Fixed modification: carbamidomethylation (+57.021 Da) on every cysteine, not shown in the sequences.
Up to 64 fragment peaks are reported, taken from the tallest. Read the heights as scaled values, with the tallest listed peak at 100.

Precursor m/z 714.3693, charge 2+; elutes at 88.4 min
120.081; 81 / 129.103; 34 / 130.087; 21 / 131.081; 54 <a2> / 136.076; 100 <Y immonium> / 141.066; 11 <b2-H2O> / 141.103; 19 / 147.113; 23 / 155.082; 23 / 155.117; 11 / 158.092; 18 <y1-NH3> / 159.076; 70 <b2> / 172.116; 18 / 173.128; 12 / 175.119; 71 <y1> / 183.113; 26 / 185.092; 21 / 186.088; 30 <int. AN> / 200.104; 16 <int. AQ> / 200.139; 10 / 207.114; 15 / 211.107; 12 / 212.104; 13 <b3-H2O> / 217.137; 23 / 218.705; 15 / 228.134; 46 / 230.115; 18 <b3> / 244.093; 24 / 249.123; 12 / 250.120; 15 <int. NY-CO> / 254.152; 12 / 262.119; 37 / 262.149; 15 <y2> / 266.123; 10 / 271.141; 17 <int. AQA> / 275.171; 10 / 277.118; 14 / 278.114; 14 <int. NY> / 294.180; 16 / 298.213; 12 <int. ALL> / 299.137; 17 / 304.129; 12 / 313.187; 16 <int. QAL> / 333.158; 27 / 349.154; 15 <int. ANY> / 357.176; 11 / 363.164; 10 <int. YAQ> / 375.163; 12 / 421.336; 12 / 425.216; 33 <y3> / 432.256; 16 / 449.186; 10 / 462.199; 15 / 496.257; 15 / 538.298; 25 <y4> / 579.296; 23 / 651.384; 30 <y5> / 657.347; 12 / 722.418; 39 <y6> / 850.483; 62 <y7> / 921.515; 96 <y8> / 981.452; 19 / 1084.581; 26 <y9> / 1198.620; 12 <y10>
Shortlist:
1. SAANYAQALLYSR (confidence 0.99)
Mods: none; Elemental formula: C63H98N18O20; Theoretical neutral mass: 1426.7205 Da; Error: +2.5 ppm; Share of listed intensity explained: 53%; Bonds covered: 11 of 12; Protein: Beta-barrel assembly-enhancing protease (bepA, B4EY82); Position in protein: 313-325; Protein's organism: Proteus mirabilis; Order not fixed by the main ion series: S1-A2

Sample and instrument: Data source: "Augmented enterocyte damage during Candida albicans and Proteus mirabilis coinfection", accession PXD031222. Species in the dataset: Candida albicans and Proteus mirabilis HI4320. The sample was digested using trypsin. The data come from Q Exactive HF.